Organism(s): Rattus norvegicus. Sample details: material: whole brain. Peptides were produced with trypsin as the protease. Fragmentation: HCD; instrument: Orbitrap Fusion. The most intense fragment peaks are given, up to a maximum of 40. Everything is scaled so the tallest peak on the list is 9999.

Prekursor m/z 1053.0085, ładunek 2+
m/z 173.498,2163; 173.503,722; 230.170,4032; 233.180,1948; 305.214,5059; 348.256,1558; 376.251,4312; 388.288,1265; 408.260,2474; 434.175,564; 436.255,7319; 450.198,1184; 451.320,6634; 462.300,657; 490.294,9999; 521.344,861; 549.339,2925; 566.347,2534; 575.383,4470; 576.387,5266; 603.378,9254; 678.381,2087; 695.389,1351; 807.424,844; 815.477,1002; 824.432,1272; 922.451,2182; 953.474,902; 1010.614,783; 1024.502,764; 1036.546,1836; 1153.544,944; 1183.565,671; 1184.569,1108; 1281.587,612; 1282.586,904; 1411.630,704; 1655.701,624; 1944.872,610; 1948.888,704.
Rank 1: (+304.21)-MIEEDTEEEEDK(+304.21)
How sure: confident
Could also be: none
Mods: a TMTpro tag on the N-terminus and a TMTpro tag on K12 | Calculated monoisotopic mass: 2104.0015 Da | Matched intensity: 41% | Observed mass: 2104.002 Da
Ions assigned: [(436.26, "b1"), (451.32, "y1"), (305.21, "intact tag"), (549.34, "b2"), (566.35, "y2"), (408.26, "a1"), (922.45, "b5"), (678.38, "b3"), (695.39, "y3"), (824.43, "y4"), (1282.59, "b8 13C"), (953.47, "y5"), (521.34, "a2"), (807.42, "b4"), (1183.57, "y7"), (1281.59, "b8")]